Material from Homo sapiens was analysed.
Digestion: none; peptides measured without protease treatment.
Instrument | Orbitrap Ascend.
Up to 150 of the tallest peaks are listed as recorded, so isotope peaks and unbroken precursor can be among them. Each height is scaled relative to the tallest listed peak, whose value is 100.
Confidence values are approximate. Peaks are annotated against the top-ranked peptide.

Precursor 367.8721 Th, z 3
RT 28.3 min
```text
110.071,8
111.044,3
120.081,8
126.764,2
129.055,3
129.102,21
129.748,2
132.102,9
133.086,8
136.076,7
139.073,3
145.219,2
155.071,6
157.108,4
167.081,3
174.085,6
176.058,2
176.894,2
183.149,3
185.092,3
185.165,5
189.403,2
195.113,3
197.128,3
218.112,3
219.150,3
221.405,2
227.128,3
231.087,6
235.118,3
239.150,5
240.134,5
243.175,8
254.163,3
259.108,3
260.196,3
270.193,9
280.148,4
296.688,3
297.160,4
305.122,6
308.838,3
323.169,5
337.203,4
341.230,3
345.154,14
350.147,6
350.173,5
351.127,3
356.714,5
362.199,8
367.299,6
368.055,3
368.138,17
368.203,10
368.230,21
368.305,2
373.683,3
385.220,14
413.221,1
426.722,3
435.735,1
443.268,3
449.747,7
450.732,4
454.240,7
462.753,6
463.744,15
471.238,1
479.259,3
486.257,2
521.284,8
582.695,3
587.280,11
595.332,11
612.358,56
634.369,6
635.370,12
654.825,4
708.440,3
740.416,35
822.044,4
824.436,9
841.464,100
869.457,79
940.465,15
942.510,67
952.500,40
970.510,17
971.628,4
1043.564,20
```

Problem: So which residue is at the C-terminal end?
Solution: L/I, that is, leucine or isoleucine.

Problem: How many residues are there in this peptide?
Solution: Residues: 9.

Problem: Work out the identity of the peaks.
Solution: y1 (132.102) | b2 (270.193) | b3 (341.230) | b5 (612.358) | b6 (740.416) | b7 (869.457) | b8 (970.510) | b5-NH3 (595.332) | b7-NH3++ (426.722) | b8-H2O (952.500) | a7 (841.464) | a8 (942.510)

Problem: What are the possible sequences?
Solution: RLARDQETL
Estimated probability: 99%